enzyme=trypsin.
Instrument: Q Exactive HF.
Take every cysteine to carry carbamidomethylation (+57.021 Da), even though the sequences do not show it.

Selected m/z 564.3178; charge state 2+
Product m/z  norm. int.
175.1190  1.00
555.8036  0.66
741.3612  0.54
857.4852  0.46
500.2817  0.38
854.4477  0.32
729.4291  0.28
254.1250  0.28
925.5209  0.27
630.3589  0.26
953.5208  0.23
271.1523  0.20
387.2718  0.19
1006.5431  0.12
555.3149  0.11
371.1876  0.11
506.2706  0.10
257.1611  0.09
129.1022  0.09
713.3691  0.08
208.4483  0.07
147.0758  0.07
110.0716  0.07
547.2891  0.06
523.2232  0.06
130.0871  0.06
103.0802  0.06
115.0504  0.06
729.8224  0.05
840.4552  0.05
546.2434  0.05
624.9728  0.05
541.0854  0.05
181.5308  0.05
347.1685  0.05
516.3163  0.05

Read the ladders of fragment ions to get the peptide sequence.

In neutral form, the 2+ precursor at m/z 564.3178 has a mass of 1126.621 Da.

The y-ion series, read from the C-terminus, with a start of 19.018 (water plus a proton):
y1 175.1190: +156.1012 = R
y3 387.2718: +212.1528 = a gap that fits L/I + V (order open)
y4 516.3163: +129.0445 = E
y5 630.3589: +114.0426 = N
y6 729.4291: +99.0702 = V
y7 857.4852: +128.0561 = Q
Spacing between the final y ion and MH+: 270.14 = a gap that fits N + R (order open)

The b ladder begins at 1.007 (a proton) and is read from the N-terminus:
b2 271.1523: +270.1450 = a gap that fits N + R (order open)
b? 741.3612: +470.2089 = an unresolved gap
b? 854.4477: +113.0865 = L/I
b? 953.5208: +99.0731 = V
The gap from the last b ion to the whole peptide (MH+, less water) is 156.10, which corresponds to R

What the steps support is [gap 270.1450]QVNELVR; they leave the rest open. Read L as L or I.

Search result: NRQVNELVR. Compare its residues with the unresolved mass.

270.1450: NR, 270.144 by calculation
Peptide mass: 1126.621 Da (calculated).

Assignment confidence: 99%
Assignments: 175.1190: y1; 254.1250: b2-NH3; 257.1611: y2-NH3; 271.1523: b2; 371.1876: b6 2+; 387.2718: y3; 516.3163: y4; 555.3149: precursor-H2O 2+; 555.8036: precursor-NH3 2+; 630.3589: y5; 713.3691: a6; 729.4291: y6; 741.3612: b6; 840.4552: y7-NH3; 854.4477: b7; 857.4852: y7; 925.5209: a8; 953.5208: b8